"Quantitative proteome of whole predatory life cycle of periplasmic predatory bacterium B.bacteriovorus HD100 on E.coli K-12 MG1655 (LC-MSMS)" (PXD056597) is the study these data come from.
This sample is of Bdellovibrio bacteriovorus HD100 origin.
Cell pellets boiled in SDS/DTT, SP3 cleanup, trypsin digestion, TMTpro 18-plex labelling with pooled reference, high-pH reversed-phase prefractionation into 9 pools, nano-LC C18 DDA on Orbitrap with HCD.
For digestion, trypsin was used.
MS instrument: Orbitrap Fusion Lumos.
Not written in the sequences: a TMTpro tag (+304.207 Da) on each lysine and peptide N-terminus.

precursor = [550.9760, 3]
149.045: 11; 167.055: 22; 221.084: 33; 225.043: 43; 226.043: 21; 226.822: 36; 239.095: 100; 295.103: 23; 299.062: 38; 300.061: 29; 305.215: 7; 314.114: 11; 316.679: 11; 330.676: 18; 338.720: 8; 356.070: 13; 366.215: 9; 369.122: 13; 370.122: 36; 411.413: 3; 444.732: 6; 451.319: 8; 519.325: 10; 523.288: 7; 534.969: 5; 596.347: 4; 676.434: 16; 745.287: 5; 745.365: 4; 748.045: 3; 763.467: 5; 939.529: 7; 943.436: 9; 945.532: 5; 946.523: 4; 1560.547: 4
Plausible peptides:
* AM(+15.99)HVESPQK - probable, 90%
Chemical formula: C59[13C]14H121N15[15N]4O21S
Calculated monoisotopic mass: 1649.9056 Da
Intensity explained: 13%
Bonds covered: 5 of 8
Source protein: Protein containing CheY-like receiver (Bd2469, Q6MKD1)
Protein positions: 132-140
Taxon: Bdellovibrio bacteriovorus
Neutral mass: 1649.906 Da
Order not shown by the fragments: A1-M2, V4-E5, P7-Q8
Peak identities: y1 451.319, y3 676.434, y3^2+ 338.720, y4 763.467, b2 523.288, b3^2+ 330.676, b5^2+ 444.732, b3-CH4SO 596.347, intact tag 305.215